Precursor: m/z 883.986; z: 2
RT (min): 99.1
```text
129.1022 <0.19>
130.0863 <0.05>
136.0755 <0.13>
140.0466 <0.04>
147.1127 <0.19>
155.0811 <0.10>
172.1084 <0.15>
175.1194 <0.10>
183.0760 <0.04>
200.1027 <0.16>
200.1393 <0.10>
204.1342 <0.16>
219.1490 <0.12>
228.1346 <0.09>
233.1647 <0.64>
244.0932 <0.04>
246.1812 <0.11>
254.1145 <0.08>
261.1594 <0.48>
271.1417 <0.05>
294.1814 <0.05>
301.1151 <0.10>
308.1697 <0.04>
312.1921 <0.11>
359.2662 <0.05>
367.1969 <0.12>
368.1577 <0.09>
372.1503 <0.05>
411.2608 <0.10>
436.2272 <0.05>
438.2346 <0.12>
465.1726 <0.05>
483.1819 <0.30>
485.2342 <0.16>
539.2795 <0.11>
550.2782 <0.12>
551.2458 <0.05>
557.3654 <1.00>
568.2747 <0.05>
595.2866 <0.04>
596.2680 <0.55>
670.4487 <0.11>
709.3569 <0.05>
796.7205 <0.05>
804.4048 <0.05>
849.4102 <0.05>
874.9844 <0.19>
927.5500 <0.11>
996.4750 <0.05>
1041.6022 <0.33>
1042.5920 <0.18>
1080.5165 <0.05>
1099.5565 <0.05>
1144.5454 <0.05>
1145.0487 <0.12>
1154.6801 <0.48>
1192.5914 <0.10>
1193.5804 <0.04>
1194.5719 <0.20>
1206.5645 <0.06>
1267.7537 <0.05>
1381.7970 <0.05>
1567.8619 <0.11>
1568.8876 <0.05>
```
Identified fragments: 147.1127 [y1 +K]; 246.1812 [y2 +V]; 359.2662 [y3 +L]; 557.3654 [y5 +PT]; 670.4487 [y6 +I]; 927.5500 [y8 +EQ]; 1041.6022 [y9 +N]; 1154.6801 [y10 +I]; 1267.7537 [y11 +I]; 1381.7970 [y12 +N]; 1567.8619 [y14 +AD]; 200.1027 [b2 +QA]; 271.1417 [b3 +A]; 129.1022 [y1-H2O]; 130.0863 [y1-NH3]; 183.0760 [b2-NH3]; 254.1145 [b3-NH3]; 368.1577 [b4-H2O]; 483.1819 [b5-NH3]; 595.2866 [b6-H2O]; 596.2680 [b6-NH3]; 709.3569 [b7-NH3]; 1192.5914 [b11-H2O]; 1193.5804 [b11-NH3]; 172.1084 [a2]; 874.9844 [p-H2O^2]; 200.1393 [NI-CO internal]; 228.1346 [NI internal]; 244.0932 [NE internal]; 294.1814 [IPT-H2O internal]; 301.1151 [ADN internal]; 312.1921 [IPT internal]; 372.1503 [NEQ internal]; 411.2608 [PTLV internal]; 485.2342 [INEQ internal]
Peptide candidates:
#1 QAADNIINEQIPTLVK: 99%
PTMs: none
Matched intensity: 62%
Backbone bonds with an ion: 12 of 15
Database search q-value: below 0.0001
From protein: Probable imidazolonepropionase (amdhd1, A7RX26)
Location: 204-219
Species: Nematostella vectensis
Residues the ladder does not order: Q1-A2, E9-Q10, P12-T13

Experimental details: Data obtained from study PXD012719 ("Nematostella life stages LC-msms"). Sample from Nematostella vectensis. The protease here was trypsin. Acquisition details: instrument Q Exactive, fragmentation HCD.